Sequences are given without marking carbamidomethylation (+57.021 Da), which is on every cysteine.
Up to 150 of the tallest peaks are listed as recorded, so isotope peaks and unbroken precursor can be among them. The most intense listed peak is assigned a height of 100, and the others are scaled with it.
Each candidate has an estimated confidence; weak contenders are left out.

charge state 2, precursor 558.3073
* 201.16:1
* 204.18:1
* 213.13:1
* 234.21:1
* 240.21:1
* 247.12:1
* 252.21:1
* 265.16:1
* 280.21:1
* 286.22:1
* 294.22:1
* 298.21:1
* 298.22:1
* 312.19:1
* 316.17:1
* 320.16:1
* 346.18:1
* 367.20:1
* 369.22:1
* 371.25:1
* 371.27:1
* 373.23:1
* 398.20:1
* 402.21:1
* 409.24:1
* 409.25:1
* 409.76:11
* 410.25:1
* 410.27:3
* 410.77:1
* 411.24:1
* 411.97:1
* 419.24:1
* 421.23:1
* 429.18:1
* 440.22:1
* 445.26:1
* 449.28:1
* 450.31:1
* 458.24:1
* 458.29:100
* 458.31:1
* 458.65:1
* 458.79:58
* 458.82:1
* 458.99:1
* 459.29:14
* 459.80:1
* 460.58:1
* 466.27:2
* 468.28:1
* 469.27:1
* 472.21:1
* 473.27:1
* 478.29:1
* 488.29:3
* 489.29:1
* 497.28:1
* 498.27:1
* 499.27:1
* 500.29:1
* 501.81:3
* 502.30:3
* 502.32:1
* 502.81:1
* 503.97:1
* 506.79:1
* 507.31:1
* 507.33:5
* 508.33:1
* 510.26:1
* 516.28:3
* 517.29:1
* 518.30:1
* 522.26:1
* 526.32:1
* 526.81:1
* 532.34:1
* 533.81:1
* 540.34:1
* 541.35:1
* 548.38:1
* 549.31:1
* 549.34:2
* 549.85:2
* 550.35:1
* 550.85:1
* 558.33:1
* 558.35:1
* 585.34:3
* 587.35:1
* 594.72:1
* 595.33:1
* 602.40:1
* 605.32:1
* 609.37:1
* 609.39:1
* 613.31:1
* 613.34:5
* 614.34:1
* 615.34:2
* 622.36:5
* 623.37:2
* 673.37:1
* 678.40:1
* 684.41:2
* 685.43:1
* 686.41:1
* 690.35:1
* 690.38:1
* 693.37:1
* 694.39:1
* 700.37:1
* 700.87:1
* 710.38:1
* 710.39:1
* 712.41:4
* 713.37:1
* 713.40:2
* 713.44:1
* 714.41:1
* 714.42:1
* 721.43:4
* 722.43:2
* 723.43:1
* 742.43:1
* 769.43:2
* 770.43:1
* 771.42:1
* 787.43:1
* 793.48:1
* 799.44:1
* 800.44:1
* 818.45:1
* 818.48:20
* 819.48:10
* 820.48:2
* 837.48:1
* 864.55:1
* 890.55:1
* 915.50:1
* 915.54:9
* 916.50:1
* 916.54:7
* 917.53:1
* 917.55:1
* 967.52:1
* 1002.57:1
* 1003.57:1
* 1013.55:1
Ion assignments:
  507.33 y(5)
  622.36 y(6) +D
  721.43 y(7) +V
  818.48 y(8) +P
  409.76 y(8)++
  915.54 y(9) +P
  458.29 y(9)++
  501.81 y(10)++ +S
  466.27 a(5)
  549.34 precursor-H2O++
  508.33 y(5) 13C
  623.37 y(6) 13C
  722.43 y(7) 13C
  819.48 y(8) 13C
  916.50 y(9) 13C
Suggested sequence: LSPPVDGFVGK (99%)
Modifications: none
Monoisotopic mass: 1114.6023 Da
Error: -2.0 ppm
Bond coverage: 6 of 10
Protein: Aminopeptidase Y (APE3, P37302)
Neutral mass: 1114.600 Da
Cleavage: one end was not made by the enzyme
Residues the ladder does not order: G7-K11

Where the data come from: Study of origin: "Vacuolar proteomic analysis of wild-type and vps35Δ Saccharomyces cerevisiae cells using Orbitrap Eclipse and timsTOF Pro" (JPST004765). Organism(s): Saccharomyces cerevisiae. Experimental condition: strain: BY4741; material: isolated vacuoles; genotype: wild type; time: stationary phase. The sample was digested using trypsin. MS2 resolution: low (0.5 m/z tolerance).